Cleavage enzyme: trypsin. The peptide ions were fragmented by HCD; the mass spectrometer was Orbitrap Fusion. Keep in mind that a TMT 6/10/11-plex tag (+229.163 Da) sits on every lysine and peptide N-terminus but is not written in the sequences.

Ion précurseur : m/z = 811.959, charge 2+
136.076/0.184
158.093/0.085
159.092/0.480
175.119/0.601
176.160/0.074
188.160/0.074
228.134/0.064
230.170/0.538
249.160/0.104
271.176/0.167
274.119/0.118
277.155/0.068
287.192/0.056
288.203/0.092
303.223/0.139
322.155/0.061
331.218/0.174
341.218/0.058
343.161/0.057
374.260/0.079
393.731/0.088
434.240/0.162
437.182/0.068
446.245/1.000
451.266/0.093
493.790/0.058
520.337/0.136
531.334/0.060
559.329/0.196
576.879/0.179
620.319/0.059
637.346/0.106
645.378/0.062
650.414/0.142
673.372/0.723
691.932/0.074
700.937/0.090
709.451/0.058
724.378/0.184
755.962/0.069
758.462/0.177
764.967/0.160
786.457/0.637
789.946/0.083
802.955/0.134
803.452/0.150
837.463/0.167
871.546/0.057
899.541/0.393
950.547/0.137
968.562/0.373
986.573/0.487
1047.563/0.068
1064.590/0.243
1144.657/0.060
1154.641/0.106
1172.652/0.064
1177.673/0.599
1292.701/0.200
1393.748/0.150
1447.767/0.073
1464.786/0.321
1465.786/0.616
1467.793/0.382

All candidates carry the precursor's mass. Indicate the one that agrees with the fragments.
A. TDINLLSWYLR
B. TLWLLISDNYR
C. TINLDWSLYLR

Option A, TDINLLSWYLR. Matches among the b and y ions: 18 for A, 3 for B and 8 for C.

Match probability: 99%
What each peak is:
136.076	Y immonium
158.093	y1-NH3
159.092	W immonium
175.119	y1
228.134	internal IN
230.170	tag ion
249.160	internal YL-CO
271.176	y2-NH3
274.119	internal SW
277.155	internal YL
288.203	y2
303.223	a1
331.218	b1
341.218	internal INL
343.161	internal DIN
434.240	y3-NH3
437.182	internal SWY
446.245	b2
451.266	y3
531.334	a3
559.329	b3
620.319	y4-NH3
637.346	y4
645.378	a4
673.372	b4
724.378	y5
758.462	a5
786.457	b5
802.955	precursor-H2O^2
803.452	precursor-NH3^2
837.463	y6
871.546	a6
899.541	b6
950.547	y7
968.562	b7-H2O
986.573	b7
1047.563	y8-NH3
1064.590	y8
1144.657	a8
1154.641	b8-H2O
1172.652	b8
1177.673	y9
1292.701	y10